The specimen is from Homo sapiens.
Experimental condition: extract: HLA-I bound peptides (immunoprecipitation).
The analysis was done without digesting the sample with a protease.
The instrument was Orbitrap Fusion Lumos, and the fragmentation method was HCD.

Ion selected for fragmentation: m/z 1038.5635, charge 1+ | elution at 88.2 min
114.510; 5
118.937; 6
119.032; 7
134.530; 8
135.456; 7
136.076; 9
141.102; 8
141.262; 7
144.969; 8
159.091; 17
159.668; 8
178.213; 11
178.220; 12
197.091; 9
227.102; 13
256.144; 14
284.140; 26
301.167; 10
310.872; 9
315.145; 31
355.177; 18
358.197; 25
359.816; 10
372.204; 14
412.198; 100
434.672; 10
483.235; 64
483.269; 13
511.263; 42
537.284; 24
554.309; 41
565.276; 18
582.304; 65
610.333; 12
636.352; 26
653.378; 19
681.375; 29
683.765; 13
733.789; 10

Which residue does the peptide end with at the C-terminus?
Residue: leucine or isoleucine (L/I).

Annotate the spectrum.
* 412.198 = int PWQ
* 582.304 = b5
* 483.235 = b4
* 511.263 = int PWQV
* 554.309 = a5
* 681.375 = b6
* 358.197 = y3
* 653.378 = a6
* 355.177 = b3
* 565.276 = b5-NH3
* 159.091 = W immonium
* 610.333 = int PWQVV
* 141.102 = a2

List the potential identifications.
  APWQVVPEL, high, 98%